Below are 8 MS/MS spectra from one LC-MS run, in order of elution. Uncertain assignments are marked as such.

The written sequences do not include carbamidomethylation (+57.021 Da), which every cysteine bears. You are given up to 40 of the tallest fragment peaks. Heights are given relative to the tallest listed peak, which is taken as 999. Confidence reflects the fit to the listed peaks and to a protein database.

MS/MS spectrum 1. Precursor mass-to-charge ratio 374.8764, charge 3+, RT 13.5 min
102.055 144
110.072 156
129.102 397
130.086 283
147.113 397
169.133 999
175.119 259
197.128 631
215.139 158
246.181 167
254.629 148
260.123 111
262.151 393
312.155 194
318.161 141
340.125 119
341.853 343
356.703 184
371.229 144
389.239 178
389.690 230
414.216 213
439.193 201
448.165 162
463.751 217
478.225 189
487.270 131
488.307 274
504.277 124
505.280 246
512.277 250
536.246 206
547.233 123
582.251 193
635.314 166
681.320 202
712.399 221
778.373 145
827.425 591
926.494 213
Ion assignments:
147.113  y1+
246.181  y2+
389.239  y3+
488.307  y4+
712.399  y6+
356.703  y6++
827.425  y7+
414.216  y7++
926.494  y8+
463.751  y8++
512.277  y9++
341.853  y9+++
197.128  b2+
635.314  b6+
318.161  b6++
129.102  y1-H2O+
130.086  y1-NH3+
371.229  y3-H2O+
169.133  a2+
312.155  internal-PVD
340.125  internal-DSH
439.193  internal-VDSH
536.246  internal-PVDSH
110.072  imm(H)
Proposed peptide: VPVDSHVE[Methyl]VK 0.90

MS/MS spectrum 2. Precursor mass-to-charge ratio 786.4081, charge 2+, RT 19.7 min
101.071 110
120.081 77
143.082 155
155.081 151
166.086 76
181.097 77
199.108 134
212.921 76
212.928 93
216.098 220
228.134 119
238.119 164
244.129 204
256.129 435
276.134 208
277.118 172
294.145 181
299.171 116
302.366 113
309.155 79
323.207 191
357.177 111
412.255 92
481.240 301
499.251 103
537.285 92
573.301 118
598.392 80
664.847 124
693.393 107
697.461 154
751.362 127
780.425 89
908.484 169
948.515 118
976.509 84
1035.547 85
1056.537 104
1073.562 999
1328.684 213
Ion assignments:
166.086  y1+
294.145  y2+
751.362  y7+
976.509  y9+
1073.562  y10+
537.285  y10++
1328.684  y13+
664.847  y13++
143.082  b2+
244.129  b3+
499.251  b6+
276.134  y2-H2O+
277.118  y2-NH3+
1056.537  y10-NH3+
481.240  b6-H2O+
155.081  internal-PG
181.097  internal-TP-H2O
199.108  internal-TP
216.098  internal-SQ
238.119  internal-TPG-H2O
256.129  internal-TPG
323.207  internal-PPK
357.177  internal-TPGT
101.071  imm(Q)
120.081  imm(F)
Proposed peptide: AATPGTPPKPTATSQF 0.90

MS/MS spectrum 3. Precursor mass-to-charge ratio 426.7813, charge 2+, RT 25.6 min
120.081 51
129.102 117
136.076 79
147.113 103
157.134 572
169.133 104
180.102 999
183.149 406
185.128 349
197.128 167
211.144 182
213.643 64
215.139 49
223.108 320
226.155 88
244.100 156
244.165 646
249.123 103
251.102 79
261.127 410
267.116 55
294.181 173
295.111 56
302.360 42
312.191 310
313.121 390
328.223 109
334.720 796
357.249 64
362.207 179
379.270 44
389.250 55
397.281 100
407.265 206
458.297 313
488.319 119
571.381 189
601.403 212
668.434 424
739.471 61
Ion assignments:
147.113  y1+
244.165  y2+
357.249  y3+
458.297  y4+
571.381  y5+
668.434  y6+
334.720  y6++
739.471  y7+
185.128  b2+
129.102  y1-H2O+
226.155  y2-H2O+
157.134  a2+
294.181  internal-PIT-H2O
312.191  internal-PIT
328.223  internal-ITI
Proposed peptide: IAPITIPK 0.99

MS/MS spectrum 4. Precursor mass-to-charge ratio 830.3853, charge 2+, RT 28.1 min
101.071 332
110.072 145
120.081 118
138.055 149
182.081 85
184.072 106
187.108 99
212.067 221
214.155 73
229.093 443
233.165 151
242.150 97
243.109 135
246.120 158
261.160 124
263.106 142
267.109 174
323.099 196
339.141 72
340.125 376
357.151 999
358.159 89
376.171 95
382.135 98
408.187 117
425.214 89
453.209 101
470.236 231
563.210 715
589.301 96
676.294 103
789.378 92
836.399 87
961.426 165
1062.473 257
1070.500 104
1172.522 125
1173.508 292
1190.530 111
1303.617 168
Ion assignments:
182.081  y1+
563.210  y4+
676.294  y5+
789.378  y6+
961.426  y8+
1062.473  y9+
1190.530  y10+
1303.617  y11+
229.093  b2+
357.151  b3+
470.236  b4+
1172.522  y10-H2O+
1173.508  y10-NH3+
212.067  b2-NH3+
339.141  b3-H2O+
340.125  b3-NH3+
453.209  b4-NH3+
214.155  internal-QI-CO
242.150  internal-QI
243.109  internal-NQ
267.109  internal-HE
382.135  internal-HED
101.071  imm(Q)
110.072  imm(H)
Proposed peptide: NNQIQTGDLIHEDY 0.99

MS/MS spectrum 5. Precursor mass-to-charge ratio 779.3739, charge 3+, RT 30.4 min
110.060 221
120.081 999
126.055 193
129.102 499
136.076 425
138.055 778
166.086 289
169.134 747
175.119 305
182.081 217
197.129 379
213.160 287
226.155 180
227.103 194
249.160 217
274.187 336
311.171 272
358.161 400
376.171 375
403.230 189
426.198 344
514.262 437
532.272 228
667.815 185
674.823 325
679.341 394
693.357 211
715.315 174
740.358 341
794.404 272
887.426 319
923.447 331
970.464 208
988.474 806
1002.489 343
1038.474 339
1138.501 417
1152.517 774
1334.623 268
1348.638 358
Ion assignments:
175.119  y1+
274.187  y2+
403.230  y3+
532.272  y4+
679.341  y5+
923.447  y7+
1038.474  y8+
1152.517  y9+
1348.638  y11+
674.823  y11++
226.155  b2+
514.262  b5+
740.358  b7+
887.426  b8+
988.474  b9+
970.464  b9-H2O+
169.134  internal-PV-CO
197.129  internal-PV
227.103  internal-PE
311.171  internal-PVN
358.161  internal-EEV
426.198  internal-PVND
120.081  imm(F)
Proposed peptide: KPSSNPEFTPVNDE[Methyl]TFEEVR 0.30; or KPSSNPEFTPVNDETFE[Methyl]EVR 0.20; or other 0.50

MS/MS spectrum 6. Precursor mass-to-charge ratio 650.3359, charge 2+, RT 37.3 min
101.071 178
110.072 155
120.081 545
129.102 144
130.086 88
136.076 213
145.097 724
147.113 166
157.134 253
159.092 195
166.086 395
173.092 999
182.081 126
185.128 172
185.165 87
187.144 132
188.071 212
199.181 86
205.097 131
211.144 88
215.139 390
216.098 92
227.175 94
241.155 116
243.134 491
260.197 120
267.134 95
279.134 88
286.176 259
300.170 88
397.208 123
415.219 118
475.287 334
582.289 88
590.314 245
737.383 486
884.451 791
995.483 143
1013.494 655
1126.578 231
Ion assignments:
147.113  y1+
260.197  y2+
475.287  y4+
590.314  y5+
737.383  y6+
884.451  y7+
1013.494  y8+
1126.578  y9+
173.092  b2+
286.176  b3+
415.219  b4+
129.102  y1-H2O+
130.086  y1-NH3+
995.483  y8-H2O+
397.208  b4-H2O+
145.097  a2+
157.134  internal-AI-CO
185.128  internal-AI
215.139  internal-IE-CO
216.098  internal-SQ
243.134  internal-IE
101.071  imm(Q)
120.081  imm(F)
Proposed peptide: TAIEFFDSQIK picked at isotope +1 0.99

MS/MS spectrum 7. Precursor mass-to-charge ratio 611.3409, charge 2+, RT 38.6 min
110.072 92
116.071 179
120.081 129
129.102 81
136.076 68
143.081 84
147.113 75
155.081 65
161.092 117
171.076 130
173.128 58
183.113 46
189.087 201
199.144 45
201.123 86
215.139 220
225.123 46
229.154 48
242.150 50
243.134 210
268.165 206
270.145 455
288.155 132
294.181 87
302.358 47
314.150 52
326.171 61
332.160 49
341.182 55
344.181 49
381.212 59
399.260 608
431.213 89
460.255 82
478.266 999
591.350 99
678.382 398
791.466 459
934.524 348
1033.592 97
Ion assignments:
147.113  y1+
294.181  y2+
381.212  y3+
478.266  y4+
591.350  y5+
678.382  y6+
791.466  y7+
934.524  y8+
1033.592  y9+
189.087  b2+
288.155  b3+
431.213  b4+
129.102  y1-H2O+
460.255  y4-H2O+
171.076  b2-H2O+
270.145  b3-H2O+
161.092  a2+
173.128  internal-TV-CO
183.113  internal-TV-H2O
201.123  internal-TV
215.139  internal-VE[Methyl]-CO
225.123  internal-VE[Methyl]-H2O
243.134  internal-VE[Methyl]
314.150  internal-PSF-H2O
326.171  internal-TVE[Methyl]-H2O
332.160  internal-PSF
344.181  internal-TVE[Methyl]
120.081  imm(F)
Proposed peptide: STVE[Methyl]LSIPSFK 0.90

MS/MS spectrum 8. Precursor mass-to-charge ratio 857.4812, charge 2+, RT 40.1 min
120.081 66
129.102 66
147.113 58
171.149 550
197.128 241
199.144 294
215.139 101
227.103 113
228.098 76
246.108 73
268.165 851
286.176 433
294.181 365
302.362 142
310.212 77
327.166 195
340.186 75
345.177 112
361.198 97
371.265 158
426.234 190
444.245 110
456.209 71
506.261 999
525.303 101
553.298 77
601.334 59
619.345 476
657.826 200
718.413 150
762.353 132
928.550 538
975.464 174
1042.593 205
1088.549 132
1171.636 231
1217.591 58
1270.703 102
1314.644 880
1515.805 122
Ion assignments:
147.113  y1+
294.181  y2+
506.261  y4+
619.345  y5+
718.413  y6+
928.550  y8+
1042.593  y9+
1171.636  y10+
1270.703  y11+
1515.805  y14+
199.144  b2+
286.176  b3+
444.245  b5+
129.102  y1-H2O+
601.334  y5-H2O+
268.165  b3-H2O+
426.234  b5-H2O+
525.303  b6-H2O+
171.149  a2+
228.098  internal-SGT-H2O
246.108  internal-SGT
310.212  internal-PIV
345.177  internal-VSGT
120.081  imm(F)
Proposed peptide: VVSGTVENPIVLPDFK 0.90

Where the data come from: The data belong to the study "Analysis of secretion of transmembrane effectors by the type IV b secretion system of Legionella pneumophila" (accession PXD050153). Sample from Legionella pneumophila. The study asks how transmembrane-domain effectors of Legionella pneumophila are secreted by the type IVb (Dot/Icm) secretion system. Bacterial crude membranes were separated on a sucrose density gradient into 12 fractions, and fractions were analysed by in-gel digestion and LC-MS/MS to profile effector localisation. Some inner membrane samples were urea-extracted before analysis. enzyme=trypsin. The spectra come from Q Exactive, and fragmentation was by HCD.